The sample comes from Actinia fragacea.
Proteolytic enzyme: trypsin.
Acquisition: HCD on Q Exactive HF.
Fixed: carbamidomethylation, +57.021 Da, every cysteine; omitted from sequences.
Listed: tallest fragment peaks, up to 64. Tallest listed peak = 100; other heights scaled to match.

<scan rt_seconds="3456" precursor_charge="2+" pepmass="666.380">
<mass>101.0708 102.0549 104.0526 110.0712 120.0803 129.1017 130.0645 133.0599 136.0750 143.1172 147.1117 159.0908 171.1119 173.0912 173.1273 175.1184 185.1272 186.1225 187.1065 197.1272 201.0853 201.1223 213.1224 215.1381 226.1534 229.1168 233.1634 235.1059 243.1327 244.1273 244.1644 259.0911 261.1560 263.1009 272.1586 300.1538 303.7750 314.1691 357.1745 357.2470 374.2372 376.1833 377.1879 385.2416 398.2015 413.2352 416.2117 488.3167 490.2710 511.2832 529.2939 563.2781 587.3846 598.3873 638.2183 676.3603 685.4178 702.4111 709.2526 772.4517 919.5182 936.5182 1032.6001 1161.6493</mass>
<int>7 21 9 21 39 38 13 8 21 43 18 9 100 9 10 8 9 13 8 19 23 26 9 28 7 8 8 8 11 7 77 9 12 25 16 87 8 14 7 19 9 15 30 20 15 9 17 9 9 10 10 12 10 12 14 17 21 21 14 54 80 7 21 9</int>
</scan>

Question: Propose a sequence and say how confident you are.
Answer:
1) VAEIFSSGALLPK, probability 0.99

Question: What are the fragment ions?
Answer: immonium E 102.0549, immonium F 120.0803, y1-H2O+ 129.1017, a2+ 143.1172, y1+ 147.1117, b2+ 171.1119, internal-AE-CO 173.0912, internal-AL 185.1272, internal-AE 201.0853, internal-EI-CO 215.1381, y2-H2O+ 226.1534, internal-IF-CO 233.1634, internal-FS 235.1059, internal-EI 243.1327, y2+ 244.1644, internal-IF 261.1560, a3+ 272.1586, b3+ 300.1538, internal-AEI 314.1691, y3+ 357.2470, a4+ 385.2416, b4+ 413.2352, y6+ 598.3873, y7+ 685.4178, y8+ 772.4517, y9+ 919.5182, y10+ 1032.6001, y11+ 1161.6493

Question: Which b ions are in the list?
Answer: b2, b3 and b4.

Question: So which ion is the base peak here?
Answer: m/z 171.1119 = b2+; the first 2 residues (VA), charge 1+.

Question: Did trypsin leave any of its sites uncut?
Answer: None present.